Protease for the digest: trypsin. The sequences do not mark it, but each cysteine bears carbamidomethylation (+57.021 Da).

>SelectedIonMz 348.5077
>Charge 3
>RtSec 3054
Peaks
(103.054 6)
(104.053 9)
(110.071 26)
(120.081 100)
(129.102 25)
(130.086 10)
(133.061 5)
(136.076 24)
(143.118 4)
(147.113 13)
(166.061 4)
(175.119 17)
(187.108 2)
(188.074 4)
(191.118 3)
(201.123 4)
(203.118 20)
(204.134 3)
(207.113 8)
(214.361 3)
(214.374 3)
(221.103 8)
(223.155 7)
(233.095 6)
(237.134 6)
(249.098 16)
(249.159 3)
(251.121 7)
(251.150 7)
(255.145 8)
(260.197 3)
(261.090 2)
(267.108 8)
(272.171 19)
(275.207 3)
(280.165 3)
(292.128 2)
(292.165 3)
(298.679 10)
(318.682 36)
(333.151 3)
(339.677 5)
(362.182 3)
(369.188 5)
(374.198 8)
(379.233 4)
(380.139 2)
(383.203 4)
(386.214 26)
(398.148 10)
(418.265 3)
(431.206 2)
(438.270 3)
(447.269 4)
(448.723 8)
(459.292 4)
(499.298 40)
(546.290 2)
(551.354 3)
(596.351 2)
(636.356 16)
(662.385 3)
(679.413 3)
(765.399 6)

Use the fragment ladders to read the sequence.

The precursor appears at m/z 348.5077 with charge 3+; its neutral mass is 1042.501 Da.

y ladder (C-terminus first), start = water + proton (19.018):
y1 175.119: +156.101 = R
y2 272.171: +97.052 = P
y3 386.214: +114.043 = N
y4 499.298: +113.084 = L/I
y5 636.356: +137.058 = H
y6 765.399: +129.043 = E
From the last y ion to the intact peptide (MH+): 278.11 = a mass that would fit D + Y, or F + M

That gives (278.11 Da)EHLNPR; these steps do not settle the rest. I and L are not distinguished.

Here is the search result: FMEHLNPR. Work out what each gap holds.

- FM: calculated 278.109, observed 278.11
Calculated mass 1042.502 Da; observed 1042.501 Da.

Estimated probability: 99%
Fragment assignments: Imm-M at 104.053; Imm-H at 110.071; Imm-F at 120.081; y1+ at 175.119; internal HL-CO at 223.155; internal ME-CO at 233.095; internal EH-H2O at 249.098; a2+ at 251.121; internal HL at 251.150; y2-NH3+ at 255.145; internal ME at 261.090; internal EH at 267.108; y2+ at 272.171; y5++ at 318.682; y3-NH3+ at 369.188; y6-H2O++ at 374.198; internal MEH-H2O at 380.139; y6++ at 383.203; y3+ at 386.214; internal MEH at 398.148; y7++ at 448.723; y4+ at 499.298; y5+ at 636.356; y6+ at 765.399